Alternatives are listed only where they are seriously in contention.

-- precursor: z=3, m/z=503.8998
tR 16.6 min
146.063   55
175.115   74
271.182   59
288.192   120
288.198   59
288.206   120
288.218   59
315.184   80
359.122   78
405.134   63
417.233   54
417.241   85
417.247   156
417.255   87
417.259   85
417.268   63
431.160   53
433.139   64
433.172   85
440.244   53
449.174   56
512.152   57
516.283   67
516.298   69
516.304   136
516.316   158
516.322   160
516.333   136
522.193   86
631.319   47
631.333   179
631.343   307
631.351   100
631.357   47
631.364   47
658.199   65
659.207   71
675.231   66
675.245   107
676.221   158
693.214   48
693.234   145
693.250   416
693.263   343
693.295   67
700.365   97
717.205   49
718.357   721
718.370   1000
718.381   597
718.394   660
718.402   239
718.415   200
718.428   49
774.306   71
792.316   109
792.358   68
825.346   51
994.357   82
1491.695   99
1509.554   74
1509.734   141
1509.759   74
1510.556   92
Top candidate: DENYNGVSDVELR
Confidence: 0.99
PTMs: none
Chemical formula: C62H96N18O26
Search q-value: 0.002
Fragment matches:
| m/z | ion |
|---|---|
| 175.115 | y1 |
| 271.182 | y2-NH3 |
| 288.206 | y2 |
| 359.122 | b3 |
| 417.247 | y3 |
| 449.174 | int. NYNG |
| 516.316 | y4 |
| 522.193 | b4 |
| 631.343 | y5 |
| 675.231 | b6-H2O |
| 676.221 | b6-NH3 |
| 693.250 | b6 |
| 700.365 | y6-H2O |
| 718.370 | y6 |
| 774.306 | b7-H2O |
| 792.316 | b7 |

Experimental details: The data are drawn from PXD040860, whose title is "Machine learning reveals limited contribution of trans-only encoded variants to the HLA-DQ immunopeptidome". Material from Homo sapiens was analysed. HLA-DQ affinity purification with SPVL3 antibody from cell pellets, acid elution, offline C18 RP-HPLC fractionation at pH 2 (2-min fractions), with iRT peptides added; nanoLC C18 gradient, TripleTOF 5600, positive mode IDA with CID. The sample: run type: fraction series; strain: IHW09063; material: HLA-homozygous B lymphoblastoid cells; medium: RPMI with 15% fetal bovine serum and sodium pyruvate; extract: HLA-DQ-bound peptides (SPVL3 antibody affinity eluate); fraction: RP-HPLC fraction 18. No protease step here; the peptides were measured undigested. Mass spectrometer: TripleTOF 5600.